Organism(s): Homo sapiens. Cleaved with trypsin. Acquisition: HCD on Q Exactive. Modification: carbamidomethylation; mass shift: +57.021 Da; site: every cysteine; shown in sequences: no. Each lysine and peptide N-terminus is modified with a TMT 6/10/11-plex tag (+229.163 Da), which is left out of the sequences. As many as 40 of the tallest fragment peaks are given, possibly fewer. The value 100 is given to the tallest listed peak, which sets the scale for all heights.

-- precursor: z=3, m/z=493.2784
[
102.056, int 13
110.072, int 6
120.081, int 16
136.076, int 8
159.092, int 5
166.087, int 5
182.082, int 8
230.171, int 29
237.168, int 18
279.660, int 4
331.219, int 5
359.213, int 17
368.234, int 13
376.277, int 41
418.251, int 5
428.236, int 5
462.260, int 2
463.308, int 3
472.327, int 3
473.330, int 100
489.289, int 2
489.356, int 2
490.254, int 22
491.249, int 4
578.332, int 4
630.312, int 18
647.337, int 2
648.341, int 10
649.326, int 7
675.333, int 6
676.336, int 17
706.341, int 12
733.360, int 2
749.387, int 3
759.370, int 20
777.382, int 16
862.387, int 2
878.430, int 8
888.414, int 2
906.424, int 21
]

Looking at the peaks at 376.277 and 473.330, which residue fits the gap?
The gap equals 97.053 and corresponds to proline (P), which has a residue mass of 97.053.

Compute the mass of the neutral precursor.
1476.813 Da, from (m/z − 1.00728) × 3.

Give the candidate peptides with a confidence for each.
EMWTEVPK [99%]

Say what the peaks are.
- immonium E, 102.06
- immonium W, 159.09
- tag ion, 230.17
- y2^2, 237.17
- a1, 331.22
- b1, 359.21
- y1, 376.28
- a2, 462.26
- y2, 473.33
- b2, 490.25
- a3, 648.34
- b3, 676.34
- a4, 749.39
- b4-H2O, 759.37
- b4, 777.38
- a5, 878.43
- b5-H2O, 888.41
- b5, 906.42

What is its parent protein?
Small nuclear ribonucleoprotein Sm D2 (SNRPD2, P62316), residues 72 to 79.

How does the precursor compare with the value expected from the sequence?
The expected m/z is 493.2757, making the error +5.5 ppm.

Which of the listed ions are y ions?
y1 and y2.

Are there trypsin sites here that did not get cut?
None.